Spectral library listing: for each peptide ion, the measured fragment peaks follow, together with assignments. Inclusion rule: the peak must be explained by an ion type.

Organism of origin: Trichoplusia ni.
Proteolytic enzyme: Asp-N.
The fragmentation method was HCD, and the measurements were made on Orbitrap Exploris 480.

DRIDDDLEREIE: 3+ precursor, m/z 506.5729
130.050 30 y1-H2O
148.061 60 y1
243.136 7 y2-H2O
272.135 9 b2
500.247 19 b4
528.279 10 y4-H2O
546.290 20 y4
564.769 36 b9^2
620.285 15 b10-H2O^2
629.289 80 b10^2
675.331 46 y5
730.301 100 b6
788.416 8 y6
Chance of being right: 0.99